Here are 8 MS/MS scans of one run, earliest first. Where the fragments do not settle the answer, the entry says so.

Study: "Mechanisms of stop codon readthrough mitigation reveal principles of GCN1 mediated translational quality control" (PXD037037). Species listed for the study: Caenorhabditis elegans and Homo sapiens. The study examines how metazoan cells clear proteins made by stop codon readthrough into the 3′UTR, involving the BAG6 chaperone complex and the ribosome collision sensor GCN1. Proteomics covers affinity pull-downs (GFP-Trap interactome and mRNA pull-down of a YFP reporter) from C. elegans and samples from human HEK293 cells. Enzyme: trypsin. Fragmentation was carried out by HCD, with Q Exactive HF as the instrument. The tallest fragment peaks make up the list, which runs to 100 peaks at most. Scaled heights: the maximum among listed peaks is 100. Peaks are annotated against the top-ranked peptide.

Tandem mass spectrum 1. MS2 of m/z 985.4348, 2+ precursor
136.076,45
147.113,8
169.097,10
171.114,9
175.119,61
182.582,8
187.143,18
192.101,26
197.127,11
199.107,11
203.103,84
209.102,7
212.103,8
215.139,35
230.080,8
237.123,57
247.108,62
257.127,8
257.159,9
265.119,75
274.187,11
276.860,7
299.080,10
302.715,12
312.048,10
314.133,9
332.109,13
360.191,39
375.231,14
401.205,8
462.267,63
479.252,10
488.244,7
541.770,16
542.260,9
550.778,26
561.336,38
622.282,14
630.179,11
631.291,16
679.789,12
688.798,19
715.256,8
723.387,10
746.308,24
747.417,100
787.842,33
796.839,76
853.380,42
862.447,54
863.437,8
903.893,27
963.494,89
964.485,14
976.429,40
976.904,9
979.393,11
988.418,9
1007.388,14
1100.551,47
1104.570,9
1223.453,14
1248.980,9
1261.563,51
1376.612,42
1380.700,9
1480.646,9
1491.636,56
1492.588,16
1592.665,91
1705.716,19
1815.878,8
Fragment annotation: none made
Leading candidate: no reliable match

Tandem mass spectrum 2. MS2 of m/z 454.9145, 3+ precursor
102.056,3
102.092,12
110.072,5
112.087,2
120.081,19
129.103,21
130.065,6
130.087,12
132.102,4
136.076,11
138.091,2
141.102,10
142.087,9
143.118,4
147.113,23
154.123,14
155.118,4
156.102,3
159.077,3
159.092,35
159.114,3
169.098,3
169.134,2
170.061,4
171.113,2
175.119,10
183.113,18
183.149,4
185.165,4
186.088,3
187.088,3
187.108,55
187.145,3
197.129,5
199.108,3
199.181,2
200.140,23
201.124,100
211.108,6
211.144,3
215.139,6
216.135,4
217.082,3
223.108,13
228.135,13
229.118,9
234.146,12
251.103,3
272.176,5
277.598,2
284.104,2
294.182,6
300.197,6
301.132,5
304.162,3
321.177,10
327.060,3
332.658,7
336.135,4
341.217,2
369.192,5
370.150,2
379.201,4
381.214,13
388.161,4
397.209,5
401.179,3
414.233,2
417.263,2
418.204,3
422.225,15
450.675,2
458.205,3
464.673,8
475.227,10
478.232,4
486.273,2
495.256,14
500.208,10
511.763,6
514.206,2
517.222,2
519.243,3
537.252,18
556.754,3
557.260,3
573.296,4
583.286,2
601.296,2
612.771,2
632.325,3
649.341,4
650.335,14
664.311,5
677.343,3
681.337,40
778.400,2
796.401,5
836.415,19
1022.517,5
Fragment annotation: y1 +K = 147.113 | y2 +S = 234.146 | y3 +S = 321.177 | y4 +T = 422.225 | y5 +D = 537.252 | y6 +I = 650.335 | y7 +W = 836.415 | y8 +K(cm) = 1022.517 | y8²⁺ = 511.763 | b2 +IN = 228.135 | b3 +L = 341.217 | y1-H2O = 129.103 | y1-NH3 = 130.087 | y2-H2O = 216.135 | y5-H2O = 519.243 | y6-H2O = 632.325 | b2-NH3 = 211.108 | a2 = 200.140 | internal-NLK(cm) = 414.233 | internal-LK(cm)W = 486.273 | internal-K(cm)WID = 601.296 | imm(W) = 159.092
Leading candidate: INLK(cm)WIDTSSK
Estimated confidence: 75%
Other candidates: none

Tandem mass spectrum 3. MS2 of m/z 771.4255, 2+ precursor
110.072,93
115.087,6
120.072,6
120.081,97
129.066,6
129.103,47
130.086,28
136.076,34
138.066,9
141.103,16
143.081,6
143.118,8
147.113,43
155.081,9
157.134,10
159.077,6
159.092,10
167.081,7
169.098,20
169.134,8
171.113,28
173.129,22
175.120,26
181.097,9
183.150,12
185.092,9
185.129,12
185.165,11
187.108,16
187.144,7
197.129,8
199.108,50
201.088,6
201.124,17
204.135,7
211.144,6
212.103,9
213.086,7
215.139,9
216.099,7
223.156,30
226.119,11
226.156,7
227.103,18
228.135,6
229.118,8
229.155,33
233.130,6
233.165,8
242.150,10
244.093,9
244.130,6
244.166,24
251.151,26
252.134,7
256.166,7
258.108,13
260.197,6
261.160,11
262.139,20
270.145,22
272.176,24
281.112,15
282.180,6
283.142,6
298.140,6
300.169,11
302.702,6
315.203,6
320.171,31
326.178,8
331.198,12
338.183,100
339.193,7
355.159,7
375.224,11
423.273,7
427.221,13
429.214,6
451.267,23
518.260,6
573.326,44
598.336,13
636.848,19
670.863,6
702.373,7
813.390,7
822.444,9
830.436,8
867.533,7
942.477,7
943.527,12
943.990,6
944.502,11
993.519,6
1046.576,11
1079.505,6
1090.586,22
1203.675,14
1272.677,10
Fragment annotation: y1 +K = 147.113 | y2 +D = 262.139 | y3 +I = 375.224 | y5 +PT = 573.326 | y6 +E = 702.373 | y7 +Q = 830.436 | y8 +L = 943.527 | y9 +F = 1090.586 | y10 +I = 1203.675 | y11²⁺ +H = 670.863 | b2 +SL = 201.124 | b3 +H = 338.183 | b4 +I = 451.267 | b5 +F = 598.336 | y1-H2O = 129.103 | y1-NH3 = 130.086 | y2-H2O = 244.130 | y7-NH3 = 813.390 | b3-H2O = 320.171 | b7-NH3 = 822.444 | a2 = 173.129 | a4 = 423.273 | internal-PT-CO = 171.113 | internal-PT-H2O = 181.097 | internal-TI-CO = 187.144 | internal-TI-H2O = 197.129 | internal-PT = 199.108 | internal-TI = 215.139 | internal-LH-CO = 223.156 | internal-EP = 227.103 | internal-ID = 229.118 | internal-IF-CO = 233.165 | internal-LQ = 242.150 | internal-LH = 251.151 | internal-QE = 258.108 | internal-IF = 261.160 | internal-QEP = 355.159 | internal-PTID = 427.221 | internal-FLQE = 518.260 | imm(H) = 110.072 | imm(F) = 120.081
Leading candidate: SLHIFLQEPTIDK as its M+1 isotope
Estimated confidence: 99%
Other candidates: none
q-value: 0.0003 | Taxon: Caenorhabditis elegans

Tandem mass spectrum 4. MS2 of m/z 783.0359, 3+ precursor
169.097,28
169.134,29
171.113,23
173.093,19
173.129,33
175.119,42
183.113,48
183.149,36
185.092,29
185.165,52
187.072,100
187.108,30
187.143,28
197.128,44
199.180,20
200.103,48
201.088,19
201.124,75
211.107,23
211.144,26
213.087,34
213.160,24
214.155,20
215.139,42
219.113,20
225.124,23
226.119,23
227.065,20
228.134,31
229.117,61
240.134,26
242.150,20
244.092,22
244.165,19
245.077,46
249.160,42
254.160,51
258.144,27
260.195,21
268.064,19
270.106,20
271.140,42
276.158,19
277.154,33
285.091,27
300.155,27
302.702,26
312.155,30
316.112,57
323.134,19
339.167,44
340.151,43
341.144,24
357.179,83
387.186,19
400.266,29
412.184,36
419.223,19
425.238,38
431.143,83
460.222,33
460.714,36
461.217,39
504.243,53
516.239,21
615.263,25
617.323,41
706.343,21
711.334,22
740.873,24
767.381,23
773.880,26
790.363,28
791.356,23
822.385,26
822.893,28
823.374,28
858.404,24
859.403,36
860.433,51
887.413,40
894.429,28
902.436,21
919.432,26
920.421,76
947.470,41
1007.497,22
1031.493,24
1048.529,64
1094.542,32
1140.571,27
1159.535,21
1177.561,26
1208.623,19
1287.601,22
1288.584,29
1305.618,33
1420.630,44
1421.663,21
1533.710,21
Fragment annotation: y2 +EK = 276.158 | y4 +NN = 504.243 | y5 +L = 617.323 | y7 +GK(cm) = 860.433 | y8 +S = 947.470 | y9 +T = 1048.529 | y10 +E = 1177.561 | y11 +Q = 1305.618 | y12 +D = 1420.630 | y13 +L = 1533.710 | y13²⁺ = 767.381 | y16²⁺ +AAQ = 902.436 | b2 +DA = 187.072 | b3 +E = 316.112 | b4 +D = 431.143 | b6 +LA = 615.263 | y2-H2O = 258.144 | y5-H2O²⁺ = 300.155 | y9-NH3 = 1031.493 | y11-H2O = 1287.601 | y11-NH3 = 1288.584 | y14-H2O²⁺ = 822.385 | y14-NH3²⁺ = 822.893 | y15-NH3²⁺ = 858.404 | y18-H2O²⁺ = 1007.497 | internal-AAQ = 271.140
Leading candidate: DAEDLAAQLDQETSGK(cm)LNNEK
Estimated confidence: 75%
Other candidates: none

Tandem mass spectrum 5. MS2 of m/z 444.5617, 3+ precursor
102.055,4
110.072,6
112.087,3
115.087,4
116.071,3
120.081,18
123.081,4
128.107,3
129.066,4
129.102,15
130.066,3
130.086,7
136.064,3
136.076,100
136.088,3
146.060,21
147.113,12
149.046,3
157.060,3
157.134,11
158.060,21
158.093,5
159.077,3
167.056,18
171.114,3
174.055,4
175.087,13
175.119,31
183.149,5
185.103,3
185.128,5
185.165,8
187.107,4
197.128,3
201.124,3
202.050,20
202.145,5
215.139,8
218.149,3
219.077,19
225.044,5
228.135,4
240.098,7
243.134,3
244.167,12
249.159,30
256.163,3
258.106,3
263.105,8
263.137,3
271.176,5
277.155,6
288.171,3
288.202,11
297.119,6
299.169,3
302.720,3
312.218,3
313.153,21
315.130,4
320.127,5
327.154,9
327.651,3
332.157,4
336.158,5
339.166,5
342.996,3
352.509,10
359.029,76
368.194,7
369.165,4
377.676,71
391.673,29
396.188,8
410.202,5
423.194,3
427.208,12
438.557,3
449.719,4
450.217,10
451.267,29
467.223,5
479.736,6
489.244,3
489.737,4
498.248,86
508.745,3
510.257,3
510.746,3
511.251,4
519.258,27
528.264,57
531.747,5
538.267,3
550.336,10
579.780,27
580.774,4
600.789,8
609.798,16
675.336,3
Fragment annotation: y1 +R = 175.119 | y2 +I = 288.202 | y3 +Y = 451.267 | y4 +V = 550.336 | y6²⁺ +QE(ca) = 423.194 | y7²⁺ +L = 479.736 | y8²⁺ +P = 528.264 | y8³⁺ = 352.509 | y9²⁺ +Y = 609.798 | b2 +LY = 277.155 | y1-NH3 = 158.093 | y2-NH3 = 271.176 | y8-H2O²⁺ = 519.258 | y9-H2O²⁺ = 600.789 | a2 = 249.159 | precursor-H2O³⁺ = 438.557 | imm(R-NH3) = 112.087 | imm(Y) = 136.076
Leading candidate: LYPLQEVYIR and a calcium ion in place of two protons (+37.947 Da), position not fixed by the fragments
Estimated confidence: 90%
Other candidates: none
Taxon: Caenorhabditis elegans

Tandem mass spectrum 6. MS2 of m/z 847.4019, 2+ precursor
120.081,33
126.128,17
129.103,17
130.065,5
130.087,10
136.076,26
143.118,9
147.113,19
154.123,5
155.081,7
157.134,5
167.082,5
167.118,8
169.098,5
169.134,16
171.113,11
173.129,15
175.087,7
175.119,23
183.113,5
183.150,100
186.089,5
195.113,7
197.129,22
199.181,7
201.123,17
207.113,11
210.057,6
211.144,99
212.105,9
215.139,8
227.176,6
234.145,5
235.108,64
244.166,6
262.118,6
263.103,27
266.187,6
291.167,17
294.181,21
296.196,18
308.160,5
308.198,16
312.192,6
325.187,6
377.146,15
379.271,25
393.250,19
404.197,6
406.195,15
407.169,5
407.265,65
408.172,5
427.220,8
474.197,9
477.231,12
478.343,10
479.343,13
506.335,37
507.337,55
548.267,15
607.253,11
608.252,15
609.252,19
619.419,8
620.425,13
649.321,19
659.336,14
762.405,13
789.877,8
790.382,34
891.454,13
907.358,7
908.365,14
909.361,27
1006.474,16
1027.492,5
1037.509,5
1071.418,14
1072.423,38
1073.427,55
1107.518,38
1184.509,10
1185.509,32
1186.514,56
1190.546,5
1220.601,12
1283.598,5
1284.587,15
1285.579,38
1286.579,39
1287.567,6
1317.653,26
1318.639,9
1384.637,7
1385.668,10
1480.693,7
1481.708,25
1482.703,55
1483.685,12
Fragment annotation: y1 +K = 147.113 | y2 +S = 234.145 | y3 +G = 291.167 | y4 +D = 406.195 | y5 +A = 477.231 | y6 +A = 548.267 | y7 +T = 649.321 | y8 +L = 762.405 | y9 +E = 891.454 | y10 +D = 1006.474 | y11 +T = 1107.518 | y12 +L = 1220.601 | y13 +P = 1317.653 | y13²⁺ = 659.336 | y15²⁺ +FN = 789.877 | b2 +DF = 263.103 | b3 +N = 377.146 | b4 +P = 474.197 | y1-H2O = 129.103 | y1-NH3 = 130.087 | a2 = 235.108 | internal-PLT-H2O = 294.181 | internal-PLT = 312.192 | internal-NPL = 325.187 | internal-PLTD = 427.220 | imm(F) = 120.081
Leading candidate: DFNPLTDELTAADGSK
Estimated confidence: 99%
Other candidates: none
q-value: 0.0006 | Taxon: Caenorhabditis elegans | Termini: one end was not made by the enzyme

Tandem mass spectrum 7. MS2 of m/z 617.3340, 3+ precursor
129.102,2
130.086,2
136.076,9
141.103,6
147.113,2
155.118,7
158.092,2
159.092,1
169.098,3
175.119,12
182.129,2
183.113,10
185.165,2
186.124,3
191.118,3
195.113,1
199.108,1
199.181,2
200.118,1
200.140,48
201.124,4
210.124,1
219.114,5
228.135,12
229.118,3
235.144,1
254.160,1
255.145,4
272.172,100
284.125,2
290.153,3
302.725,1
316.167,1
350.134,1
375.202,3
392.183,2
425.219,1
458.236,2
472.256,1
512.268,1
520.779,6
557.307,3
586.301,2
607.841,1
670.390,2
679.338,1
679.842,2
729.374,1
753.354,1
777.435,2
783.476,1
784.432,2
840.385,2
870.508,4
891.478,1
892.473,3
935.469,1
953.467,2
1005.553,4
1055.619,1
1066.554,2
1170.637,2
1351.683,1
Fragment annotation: y1 +R = 175.119 | y2 +P = 272.172 | y4 +AD = 458.236 | y5 +V = 557.307 | y6 +L = 670.390 | y7 +L = 783.476 | y8 +S = 870.508 | y9 +K(cam) = 1055.619 | y10 +D = 1170.637 | b2 +NI = 228.135 | b3 +F = 375.202 | y1-NH3 = 158.092 | y2-H2O = 254.160 | y2-NH3 = 255.145 | b2-H2O = 210.124 | a2 = 200.140 | internal-SL-H2O = 183.113 | internal-FA-CO = 191.118 | internal-SL = 201.124 | internal-FA = 219.114 | internal-ADP = 284.125 | internal-FAA = 290.153 | internal-AYD = 350.134 | imm(Y) = 136.076
Leading candidate: NIFAAYDK(cam)SLLVADPR
Estimated confidence: 75%
Other candidates: none

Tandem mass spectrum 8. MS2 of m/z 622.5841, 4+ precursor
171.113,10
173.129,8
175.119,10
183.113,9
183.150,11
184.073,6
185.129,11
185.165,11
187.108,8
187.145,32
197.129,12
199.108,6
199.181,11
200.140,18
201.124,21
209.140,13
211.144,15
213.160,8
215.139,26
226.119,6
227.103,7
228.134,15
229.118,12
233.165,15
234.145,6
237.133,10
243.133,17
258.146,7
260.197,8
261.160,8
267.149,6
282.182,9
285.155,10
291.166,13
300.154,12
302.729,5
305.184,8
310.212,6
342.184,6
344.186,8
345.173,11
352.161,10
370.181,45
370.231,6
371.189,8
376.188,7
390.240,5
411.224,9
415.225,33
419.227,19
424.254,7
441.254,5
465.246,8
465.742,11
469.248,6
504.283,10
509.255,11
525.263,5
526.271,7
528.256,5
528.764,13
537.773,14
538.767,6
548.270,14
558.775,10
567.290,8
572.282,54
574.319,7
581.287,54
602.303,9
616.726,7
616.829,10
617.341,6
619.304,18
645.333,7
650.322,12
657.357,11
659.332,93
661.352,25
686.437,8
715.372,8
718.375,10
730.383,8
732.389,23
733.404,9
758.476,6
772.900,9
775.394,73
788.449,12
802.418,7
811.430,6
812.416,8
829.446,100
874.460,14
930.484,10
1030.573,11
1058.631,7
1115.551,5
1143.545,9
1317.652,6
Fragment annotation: y3 +SAK = 305.184 | y4 +N = 419.227 | y5 +E = 548.270 | y6 +L = 661.352 | y7 +A = 732.389 | y8 +P = 829.446 | y8²⁺ = 415.225 | b2 +HV = 237.133 | b3 +D = 352.161 | b4 +L = 465.246 | b5 +H = 602.303 | b6²⁺ +S = 345.173 | b7 +L = 802.418 | b8 +Q = 930.484 | b8²⁺ = 465.742 | b9²⁺ +S = 509.255 | b10²⁺ +G = 537.773 | b11²⁺ +S = 581.287 | b13 +VG = 1317.652 | b13²⁺ = 659.332 | b15²⁺ +IN = 772.900 | y2-H2O = 200.140 | y2-NH3 = 201.124 | y7-NH3 = 715.372 | y8-H2O = 811.430 | y8-NH3 = 812.416 | b10-H2O²⁺ = 528.764 | b11-H2O = 1143.545 | b11-H2O²⁺ = 572.282 | b13-H2O²⁺ = 650.322 | a2 = 209.140 | internal-GI = 171.113 | internal-LP-CO = 183.150 | internal-AL = 185.129 | internal-SV = 187.108 | internal-LP = 211.144 | internal-LE-CO = 215.139 | internal-IN = 228.134 | internal-DL = 229.118 | internal-LE = 243.133 | internal-LPA = 282.182 | internal-GIN = 285.155 | internal-PALE = 411.224
Leading candidate: HVDLHSLQSGSVGINLPALENSAK as its M+1 isotope
Estimated confidence: 99%
Other candidates: none
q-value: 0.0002 | Taxon: Caenorhabditis elegans